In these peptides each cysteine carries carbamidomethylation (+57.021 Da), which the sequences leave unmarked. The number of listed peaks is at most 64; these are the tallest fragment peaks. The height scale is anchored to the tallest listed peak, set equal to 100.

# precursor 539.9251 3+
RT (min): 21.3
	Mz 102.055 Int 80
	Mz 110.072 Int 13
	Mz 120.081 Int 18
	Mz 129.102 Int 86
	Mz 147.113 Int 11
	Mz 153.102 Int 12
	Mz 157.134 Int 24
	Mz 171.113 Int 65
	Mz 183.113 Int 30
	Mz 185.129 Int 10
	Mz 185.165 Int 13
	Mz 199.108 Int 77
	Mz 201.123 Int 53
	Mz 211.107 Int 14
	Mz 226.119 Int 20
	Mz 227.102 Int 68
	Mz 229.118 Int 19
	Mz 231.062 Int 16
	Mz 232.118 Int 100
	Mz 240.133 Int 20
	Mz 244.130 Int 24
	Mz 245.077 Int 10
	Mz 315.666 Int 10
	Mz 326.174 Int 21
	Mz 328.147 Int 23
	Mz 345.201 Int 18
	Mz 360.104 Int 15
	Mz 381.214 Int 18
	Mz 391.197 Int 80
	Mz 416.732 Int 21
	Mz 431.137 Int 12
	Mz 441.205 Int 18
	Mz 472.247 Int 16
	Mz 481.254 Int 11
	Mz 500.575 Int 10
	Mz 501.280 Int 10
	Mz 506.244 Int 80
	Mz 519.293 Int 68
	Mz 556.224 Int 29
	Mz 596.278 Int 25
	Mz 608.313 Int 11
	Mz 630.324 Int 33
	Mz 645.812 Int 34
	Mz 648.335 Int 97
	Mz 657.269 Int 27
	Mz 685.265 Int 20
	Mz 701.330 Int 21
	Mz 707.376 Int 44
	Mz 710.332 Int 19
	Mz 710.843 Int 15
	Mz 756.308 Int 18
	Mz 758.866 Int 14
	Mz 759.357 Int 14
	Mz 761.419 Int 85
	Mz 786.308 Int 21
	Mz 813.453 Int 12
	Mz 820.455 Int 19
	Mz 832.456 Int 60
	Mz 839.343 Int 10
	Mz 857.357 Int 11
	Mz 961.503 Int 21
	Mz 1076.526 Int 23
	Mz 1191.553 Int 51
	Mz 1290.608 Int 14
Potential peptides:
1) TPEVDDEALEKFD[Dehydrated]K	0.90
PTMs: dehydration on D13 | Elemental formula: C71H108N16O27 | Mass error: -2.2 ppm | Matched intensity: 80% | Backbone bonds with an ion: 13 of 13 | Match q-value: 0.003 | Precursor neutral mass: 1616.753 Da | Stretches of unproven order: none
Ion assignments: 147.113 [y1]; 244.130 [y2]; 391.197 [y3]; 519.293 [y4]; 648.335 [y5]; 761.419 [y6]; 381.214 [y6++]; 832.456 [y7]; 416.732 [y7++]; 961.503 [y8]; 481.254 [y8++]; 1076.526 [y9]; 1191.553 [y10]; 596.278 [y10++]; 1290.608 [y11]; 645.812 [y11++]; 710.332 [y12++]; 758.866 [y13++]; 506.244 [y13+++]; 199.108 [b2]; 328.147 [b3]; 657.269 [b6]; 786.308 [b7]; 857.357 [b8]; 129.102 [y1-H2O]; 226.119 [y2-H2O]; 227.102 [y2-NH3]; 501.280 [y4-H2O]; 630.324 [y5-H2O]; 315.666 [y5-H2O++]; 472.247 [y8-H2O++]; 701.330 [y12-H2O++]; 839.343 [b8-H2O]; 171.113 [a2]; 157.134 [internal AL-CO]; 185.129 [internal AL]; 201.123 [internal EV-CO]; 211.107 [internal EV-H2O]; 229.118 [internal EV]; 231.062 [internal DD]; 245.077 [internal DE]; 360.104 [internal DDE]; 556.224 [internal PEVDD]; 685.265 [internal PEVDDE]; 102.055 [E immonium]; 120.081 [F immonium]

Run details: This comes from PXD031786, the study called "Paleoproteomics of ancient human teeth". The origin of the sample is Homo sapiens. Sample details: material: ancient tooth. The digesting enzyme was trypsin. Tandem mass spectra were obtained on Orbitrap Exploris 480.